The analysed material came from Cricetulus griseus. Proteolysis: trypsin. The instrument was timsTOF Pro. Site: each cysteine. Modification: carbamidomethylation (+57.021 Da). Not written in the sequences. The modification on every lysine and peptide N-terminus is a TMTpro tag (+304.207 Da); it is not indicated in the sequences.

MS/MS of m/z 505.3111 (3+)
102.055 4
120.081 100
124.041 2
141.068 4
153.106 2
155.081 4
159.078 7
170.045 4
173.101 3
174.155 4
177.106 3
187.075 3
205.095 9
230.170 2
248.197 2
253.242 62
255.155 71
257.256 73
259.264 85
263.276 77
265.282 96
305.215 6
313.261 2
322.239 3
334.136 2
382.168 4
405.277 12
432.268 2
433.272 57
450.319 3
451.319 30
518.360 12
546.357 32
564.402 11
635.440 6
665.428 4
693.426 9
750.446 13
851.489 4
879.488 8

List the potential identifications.
QIFGEAIK
Est. probability: 99%

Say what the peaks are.
immonium F 120.08, b1+ 433.27, b2+ 546.36, y1+ 451.32, b4+ 750.45, a2+ 518.36, a1+ 405.28, y2+ 564.40, b3+ 693.43, b5+ 879.49, y3+ 635.44, tag ion 305.22, a3+ 665.43, a5+ 851.49, immonium E 102.06

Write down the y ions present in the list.
y1, y2 and y3.

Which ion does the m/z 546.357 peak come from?
Peak at m/z 546.357, assigned b2+: the first 2 residues (QI), charge 1+.

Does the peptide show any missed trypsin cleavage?
The peptide contains none.